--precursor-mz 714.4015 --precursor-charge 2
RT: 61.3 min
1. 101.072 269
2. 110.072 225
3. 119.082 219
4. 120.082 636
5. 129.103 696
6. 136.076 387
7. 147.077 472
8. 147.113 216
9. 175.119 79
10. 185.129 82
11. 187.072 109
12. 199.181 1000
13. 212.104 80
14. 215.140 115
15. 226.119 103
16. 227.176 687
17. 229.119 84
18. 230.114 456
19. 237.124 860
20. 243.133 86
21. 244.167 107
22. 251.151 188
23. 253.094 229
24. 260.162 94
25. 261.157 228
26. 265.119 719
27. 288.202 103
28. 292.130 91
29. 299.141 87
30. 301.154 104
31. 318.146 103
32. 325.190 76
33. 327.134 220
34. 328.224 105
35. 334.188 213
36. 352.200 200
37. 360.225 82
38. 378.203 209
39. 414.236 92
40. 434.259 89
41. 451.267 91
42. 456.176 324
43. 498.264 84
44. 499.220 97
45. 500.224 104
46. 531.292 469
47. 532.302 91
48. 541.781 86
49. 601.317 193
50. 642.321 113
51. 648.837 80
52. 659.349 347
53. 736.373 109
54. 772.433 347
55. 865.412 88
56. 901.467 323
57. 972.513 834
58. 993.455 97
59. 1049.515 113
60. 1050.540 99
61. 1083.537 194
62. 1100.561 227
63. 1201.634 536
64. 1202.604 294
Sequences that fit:
* LLTQAEIQGNVNK, confident, 99%
Elemental formula: C61H106N18O21
Bond coverage: 10 of 12
Organism: Nematostella vectensis
Neutral mass: 1426.788 Da
Residues the ladder does not order: G9-N10
Labelled peaks:
* 147.11 = y_1
* 261.16 = y_2
* 360.23 = y_3
* 531.29 = y_5
* 659.35 = y_6
* 772.43 = y_7
* 901.47 = y_8
* 972.51 = y_9
* 1100.56 = y_10
* 601.32 = y_11++
* 227.18 = b_2
* 328.22 = b_3
* 129.10 = y_1-H2O
* 642.32 = y_6-NH3
* 378.20 = y_7-NH3++
* 1083.54 = y_10-NH3
* 541.78 = y_10-H2O++
* 199.18 = a_2
* 212.10 = int TQ-H2O
* 215.14 = int LT
* 230.11 = int TQ
* 243.13 = int EI
* 301.15 = int TQA
* 414.24 = int LTQA
* 101.07 = immonium Q

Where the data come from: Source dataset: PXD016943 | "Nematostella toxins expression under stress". This sample is of Nematostella vectensis origin. Conditions of this sample: material: whole polyps (3 females pooled); strain: North Carolina population; treatment: control (20 °C, normal conditions). Proteolysis was carried out with trypsin. Spectra from Q Exactive, fragmentation method HCD.